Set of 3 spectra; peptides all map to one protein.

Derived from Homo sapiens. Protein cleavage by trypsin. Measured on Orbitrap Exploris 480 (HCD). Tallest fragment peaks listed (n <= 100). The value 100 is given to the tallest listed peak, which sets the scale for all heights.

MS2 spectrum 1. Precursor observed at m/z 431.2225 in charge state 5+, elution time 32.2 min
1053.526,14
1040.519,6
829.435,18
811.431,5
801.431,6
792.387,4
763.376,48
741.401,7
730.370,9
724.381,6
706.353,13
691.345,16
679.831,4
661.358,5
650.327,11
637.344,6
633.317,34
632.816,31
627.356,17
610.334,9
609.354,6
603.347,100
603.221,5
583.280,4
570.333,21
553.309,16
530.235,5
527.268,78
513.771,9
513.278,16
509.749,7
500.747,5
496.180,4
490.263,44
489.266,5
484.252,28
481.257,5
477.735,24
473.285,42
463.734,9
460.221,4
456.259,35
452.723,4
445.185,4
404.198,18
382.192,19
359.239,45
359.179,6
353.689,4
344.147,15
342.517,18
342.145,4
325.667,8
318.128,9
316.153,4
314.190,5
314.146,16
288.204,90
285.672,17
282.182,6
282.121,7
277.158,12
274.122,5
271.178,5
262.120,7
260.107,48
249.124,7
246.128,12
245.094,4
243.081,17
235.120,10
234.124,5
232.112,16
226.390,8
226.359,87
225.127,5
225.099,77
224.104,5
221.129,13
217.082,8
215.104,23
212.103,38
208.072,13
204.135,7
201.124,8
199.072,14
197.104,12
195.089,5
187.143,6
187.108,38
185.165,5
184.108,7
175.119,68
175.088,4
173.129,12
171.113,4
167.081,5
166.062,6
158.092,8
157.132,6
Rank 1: SHGYKPHFVPNFNGPNAIR - near certain, 99%
Annotated peaks:
158.092  y1-NH3
175.119  y1
184.108  internal PN-CO
195.089  internal HG
197.104  a2
212.103  internal PN
225.099  b2
234.124  internal NF-CO
235.120  internal PH
262.120  internal NF
271.178  y2-NH3
277.158  y5-NH3(2+)
282.121  b3
285.672  y5(2+)
288.204  y2
359.239  y3
404.198  b7(2+)
445.185  b4
456.259  y4-NH3
473.285  y4
477.735  b8(2+)
481.257  internal PHFV
527.268  b9(2+)
530.235  internal PNFNG
553.309  y5-NH3
570.333  y5
610.334  y6-NH3
627.356  y6
632.816  b11(2+)
633.317  b11(2+) M+1
706.353  b12(2+)
724.381  y7-NH3
741.401  y7
763.376  b13(2+)
1053.526  b9

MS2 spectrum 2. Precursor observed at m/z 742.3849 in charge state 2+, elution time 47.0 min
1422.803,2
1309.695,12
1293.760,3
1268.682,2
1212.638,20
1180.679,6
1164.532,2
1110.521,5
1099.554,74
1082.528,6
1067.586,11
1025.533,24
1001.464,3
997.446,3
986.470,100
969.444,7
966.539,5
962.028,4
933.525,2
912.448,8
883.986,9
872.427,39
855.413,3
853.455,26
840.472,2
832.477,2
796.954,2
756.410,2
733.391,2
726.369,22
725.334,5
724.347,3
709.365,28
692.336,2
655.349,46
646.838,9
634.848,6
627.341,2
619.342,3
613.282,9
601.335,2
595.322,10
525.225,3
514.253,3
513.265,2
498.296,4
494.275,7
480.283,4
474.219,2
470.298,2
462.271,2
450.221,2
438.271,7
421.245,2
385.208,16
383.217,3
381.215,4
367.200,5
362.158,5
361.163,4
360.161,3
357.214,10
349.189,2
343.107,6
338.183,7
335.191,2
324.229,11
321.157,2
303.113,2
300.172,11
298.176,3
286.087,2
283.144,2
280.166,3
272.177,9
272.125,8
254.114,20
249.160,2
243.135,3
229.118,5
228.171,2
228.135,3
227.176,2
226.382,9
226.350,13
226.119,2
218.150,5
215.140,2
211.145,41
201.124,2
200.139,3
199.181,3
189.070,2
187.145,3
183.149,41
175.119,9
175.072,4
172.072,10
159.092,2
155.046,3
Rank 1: SSPLLNYNTGVYR - near certain, 99%
Annotated peaks:
175.072  b2
175.119  y1
183.149  internal PL-CO
199.181  internal LL-CO
200.139  internal LN-CO
211.145  internal PL
227.176  internal LL
228.135  internal LN
254.114  b3-H2O
272.125  b3
280.166  internal SPL-H2O
298.176  internal SPL
321.157  y2-NH3
324.229  internal PLL
338.183  y2
357.214  a4
367.200  b4-H2O
385.208  b4
438.271  internal PLLN
470.298  a5
480.283  b5-H2O
494.275  y4
498.296  b5
595.322  y5
601.335  internal PLLNY
646.838  y11-NH3(2+)
655.349  y11(2+)
692.336  y6-NH3
709.365  y6
872.427  y7
969.444  y8-NH3
986.470  y8
1082.528  y9-NH3
1099.554  y9
1212.638  y10
1309.695  y11
Probably mixed in: GNMGVSSGLELLTLPHGHHLR [z=3] - b2 172.072, b3 303.113, y5 619.342, y7 853.455, y8 966.539, y9 1067.586, y10 1180.679, y11 1293.760, y12 1422.803

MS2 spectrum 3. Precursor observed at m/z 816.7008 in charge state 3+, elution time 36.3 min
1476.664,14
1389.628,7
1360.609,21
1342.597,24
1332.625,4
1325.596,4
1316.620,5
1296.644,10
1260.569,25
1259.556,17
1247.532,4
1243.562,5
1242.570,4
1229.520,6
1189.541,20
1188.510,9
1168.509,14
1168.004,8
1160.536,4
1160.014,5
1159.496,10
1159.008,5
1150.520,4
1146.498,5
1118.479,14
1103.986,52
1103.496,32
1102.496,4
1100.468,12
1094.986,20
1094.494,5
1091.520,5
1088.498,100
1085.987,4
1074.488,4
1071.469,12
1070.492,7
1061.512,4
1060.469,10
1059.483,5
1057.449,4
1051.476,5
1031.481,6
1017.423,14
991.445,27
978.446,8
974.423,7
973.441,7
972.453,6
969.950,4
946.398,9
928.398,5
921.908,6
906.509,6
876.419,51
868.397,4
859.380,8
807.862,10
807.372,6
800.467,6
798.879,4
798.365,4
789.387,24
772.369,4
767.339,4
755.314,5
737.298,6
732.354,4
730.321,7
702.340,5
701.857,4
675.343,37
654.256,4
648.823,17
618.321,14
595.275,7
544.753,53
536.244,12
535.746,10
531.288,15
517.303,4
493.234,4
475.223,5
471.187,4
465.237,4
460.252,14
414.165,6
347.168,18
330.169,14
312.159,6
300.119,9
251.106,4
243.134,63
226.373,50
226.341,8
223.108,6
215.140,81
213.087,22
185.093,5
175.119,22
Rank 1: IESYLNDHSEATPDSNGSALGDR - near certain, 99%
Annotated peaks:
175.119  y1
185.093  internal PD-CO
213.087  internal PD
215.140  a2
243.134  b2
300.119  internal PDS
312.159  b3-H2O
330.169  b3
347.168  y3
414.165  internal PDSN
460.252  y4
465.237  a4
471.187  internal PDSNG
475.223  b4-H2O
493.234  b4
531.288  y5
535.746  y11-H2O(2+)
536.244  y11-NH3(2+)
544.753  y11(2+)
595.275  y12(2+)
618.321  y6
675.343  y7
702.340  b6-H2O
730.321  y15-NH3(2+)
772.369  y8-NH3
789.387  y8
798.365  y16-H2O(2+)
807.372  y16(2+)
859.380  y9-NH3
876.419  y9
921.908  y18(2+)
972.453  b8
973.441  y10-H2O
974.423  y10-NH3
978.446  y19(2+)
991.445  y10
1031.481  a9
1051.476  b20(2+)
1059.483  b9
1070.492  y11-H2O
1071.469  y11-NH3
1088.498  y11
1094.494  y21-H2O(2+)
1094.986  y21-NH3(2+)
1103.496  y21(2+)
1159.008  y22-H2O(2+)
1159.496  y22-NH3(2+)
1168.004  y22(2+)
1168.509  y22(2+) M+1
1188.510  b10
1189.541  y12
1242.570  y13-H2O
1243.562  y13-NH3
1259.556  b11
1260.569  y13
1342.597  b12-H2O
1360.609  b12
1389.628  y14
1476.664  y15

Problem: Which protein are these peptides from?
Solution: Protein FAM83B (FAM83B, Q5T0W9).

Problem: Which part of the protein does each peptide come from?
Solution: SHGYKPHFVPNFNGPNAIR (355-373), IESYLNDHSEATPDSNGSALGDR (497-519), SSPLLNYNTGVYR (975-987).

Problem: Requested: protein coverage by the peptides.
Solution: 55/1011 residues (5%).